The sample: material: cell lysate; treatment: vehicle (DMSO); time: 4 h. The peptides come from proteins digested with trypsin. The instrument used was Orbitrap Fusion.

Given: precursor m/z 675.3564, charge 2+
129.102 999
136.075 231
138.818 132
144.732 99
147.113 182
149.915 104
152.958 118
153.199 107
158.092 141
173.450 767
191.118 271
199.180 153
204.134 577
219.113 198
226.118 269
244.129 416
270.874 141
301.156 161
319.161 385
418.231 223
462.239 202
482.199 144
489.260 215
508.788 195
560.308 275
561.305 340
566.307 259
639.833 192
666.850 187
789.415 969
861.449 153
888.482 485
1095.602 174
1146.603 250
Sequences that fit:
#1 AFDKVTQAAVDGK | 0.99
Calculated mass: 1348.6987 Da
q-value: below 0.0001
Measured neutral mass: 1348.698 Da
Order not shown by the fragments: T6-Q7
Explained peaks:
129.102: y1-H2O
147.113: y1
191.118: a2
204.134: y2
219.113: b2
244.129: DK internal
301.156: y3-H2O
319.161: y3
418.231: y4
462.239: b4
489.260: y5
508.788: y10^2
560.308: y6
561.305: b5
566.307: y11^2
639.833: y12^2
666.850: precursor-NH3^2
789.415: y8
861.449: b8
888.482: y9